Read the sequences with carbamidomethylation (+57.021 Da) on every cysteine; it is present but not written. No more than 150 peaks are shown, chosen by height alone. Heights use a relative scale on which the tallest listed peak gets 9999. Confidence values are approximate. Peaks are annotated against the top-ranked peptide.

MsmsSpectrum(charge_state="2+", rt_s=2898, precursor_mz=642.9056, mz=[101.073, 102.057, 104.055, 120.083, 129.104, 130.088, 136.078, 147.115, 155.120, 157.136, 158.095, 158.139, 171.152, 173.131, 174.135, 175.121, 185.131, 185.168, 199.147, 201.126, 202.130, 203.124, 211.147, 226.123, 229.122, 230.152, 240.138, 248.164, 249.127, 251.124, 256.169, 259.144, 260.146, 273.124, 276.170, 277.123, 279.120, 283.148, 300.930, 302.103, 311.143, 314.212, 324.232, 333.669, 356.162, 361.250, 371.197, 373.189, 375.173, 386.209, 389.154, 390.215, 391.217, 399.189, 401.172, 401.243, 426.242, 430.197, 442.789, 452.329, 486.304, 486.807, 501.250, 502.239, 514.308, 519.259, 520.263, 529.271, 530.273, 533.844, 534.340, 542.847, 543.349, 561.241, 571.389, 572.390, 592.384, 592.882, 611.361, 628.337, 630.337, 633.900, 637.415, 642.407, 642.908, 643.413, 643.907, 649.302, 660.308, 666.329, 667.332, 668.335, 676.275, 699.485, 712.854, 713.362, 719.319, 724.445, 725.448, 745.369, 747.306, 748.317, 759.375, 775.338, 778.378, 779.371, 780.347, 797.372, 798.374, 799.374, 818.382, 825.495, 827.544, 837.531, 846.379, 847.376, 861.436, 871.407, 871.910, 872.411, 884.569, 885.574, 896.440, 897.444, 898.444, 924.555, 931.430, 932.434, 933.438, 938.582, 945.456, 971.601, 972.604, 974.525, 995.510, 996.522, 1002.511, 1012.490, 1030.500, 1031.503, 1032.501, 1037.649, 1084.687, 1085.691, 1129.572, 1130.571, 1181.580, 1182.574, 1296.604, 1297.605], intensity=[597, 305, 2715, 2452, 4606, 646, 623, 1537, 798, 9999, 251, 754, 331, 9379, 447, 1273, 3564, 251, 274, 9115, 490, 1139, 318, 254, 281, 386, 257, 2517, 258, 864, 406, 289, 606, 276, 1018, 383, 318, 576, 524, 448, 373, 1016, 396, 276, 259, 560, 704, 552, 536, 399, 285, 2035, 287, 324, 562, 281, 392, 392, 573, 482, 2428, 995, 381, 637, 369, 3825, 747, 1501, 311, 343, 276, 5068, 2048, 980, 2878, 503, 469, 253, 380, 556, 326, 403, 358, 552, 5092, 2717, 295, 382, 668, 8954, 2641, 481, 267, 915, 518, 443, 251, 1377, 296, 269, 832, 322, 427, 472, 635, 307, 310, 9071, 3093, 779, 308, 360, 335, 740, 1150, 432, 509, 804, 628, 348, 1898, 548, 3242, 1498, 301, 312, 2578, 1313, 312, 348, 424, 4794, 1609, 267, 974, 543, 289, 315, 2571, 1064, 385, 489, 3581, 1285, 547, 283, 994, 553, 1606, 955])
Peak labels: 101.073 = Q immonium, 129.104 = y1-18, 130.088 = y1-17, 147.115 = y1, 173.131 = a2, 174.135 = a2 13C, 201.126 = b2, 202.130 = b2 13C, 230.152 = y2-18, 248.164 = y2, 273.124 = int. SGQ, 314.212 = b3, 324.232 = int. PLI, 361.250 = y3, 386.209 = int. ISGQ, 401.243 = b4, 442.789 = y8^2+, 452.329 = int. KPLI, 486.304 = y9^2+, 486.807 = y9^2+ 13C, 533.844 = y10-18^2+, 542.847 = y10^2+, 543.349 = y10^2+ 13C, 571.389 = y5, 572.390 = y5 13C, 592.384 = y11^2+, 592.882 = y11^2+ 13C, 633.900 = prec-18^2+, 642.908 = prec^2+, 643.413 = prec^2+ 13C, 699.485 = y6, 827.544 = y7, 884.569 = y8, 885.574 = y8 13C, 971.601 = y9, 972.604 = y9 13C, 1037.649 = b10, 1084.687 = y10, 1085.691 = y10 13C
Proposed peptides: {"TVISGQKPLITK": "near certain, 99%"}
Modifications: none; Molecular formula: C58H105N15O17; Calculated mass: 1283.7813 Da; Bonds covered: 10 of 11; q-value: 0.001; Protein's organism: Carnobacterium divergens; Termini: one end was not made by the enzyme; Stretches of unproven order: P8-L9

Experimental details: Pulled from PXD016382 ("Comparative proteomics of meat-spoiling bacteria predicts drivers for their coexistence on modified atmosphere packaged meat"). Experimental condition: material: bacterial cells; medium: meat simulation medium; time: exponential growth phase. Protease for the digest: trypsin. Note that the data were acquired on Q Exactive HF-X with HCD fragmentation.